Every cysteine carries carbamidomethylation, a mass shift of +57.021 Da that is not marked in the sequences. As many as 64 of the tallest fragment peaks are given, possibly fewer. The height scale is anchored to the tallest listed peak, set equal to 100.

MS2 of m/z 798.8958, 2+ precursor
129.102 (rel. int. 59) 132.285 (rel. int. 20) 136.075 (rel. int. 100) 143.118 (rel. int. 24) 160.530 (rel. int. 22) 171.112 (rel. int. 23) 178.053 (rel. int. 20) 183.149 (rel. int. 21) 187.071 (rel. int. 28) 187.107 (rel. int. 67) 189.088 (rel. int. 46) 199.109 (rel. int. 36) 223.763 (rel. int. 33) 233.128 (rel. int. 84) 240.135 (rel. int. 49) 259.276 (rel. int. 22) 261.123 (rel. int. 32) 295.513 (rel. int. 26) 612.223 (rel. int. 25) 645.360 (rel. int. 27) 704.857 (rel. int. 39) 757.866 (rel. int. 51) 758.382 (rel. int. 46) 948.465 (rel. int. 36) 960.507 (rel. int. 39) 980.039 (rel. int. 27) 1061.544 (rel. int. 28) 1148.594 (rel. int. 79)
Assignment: TSPYSTSLDQQLTR
Confidence: 90%
Mods: none | Chemical formula: C67H109N19O26 | Calculated mass: 1595.7791 Da | Precursor error: -1.3 ppm | Intensity explained: 32% | Cleavages seen: 5 of 13 | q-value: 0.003 | Order taken from the database: T1-S2, P3-Y4, S7-D9, Q10-R14
Peak assignments: 136.075 -> immonium Y, 189.088 -> b(2), 645.360 -> y(5), 704.857 -> y(12)++, 960.507 -> y(8), 1061.544 -> y(9), 1148.594 -> y(10)

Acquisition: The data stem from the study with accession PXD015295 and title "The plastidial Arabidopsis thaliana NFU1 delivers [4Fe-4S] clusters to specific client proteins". The biological material was derived from Arabidopsis thaliana. Recorded for this sample: material: seedlings; time: 14 days; extract: anti-GFP co-immunoprecipitate. Digestion of the proteins employed trypsin. Tandem mass spectra were obtained on Q Exactive. Fragments with a clear isotope pattern were recalculated as singly charged ions.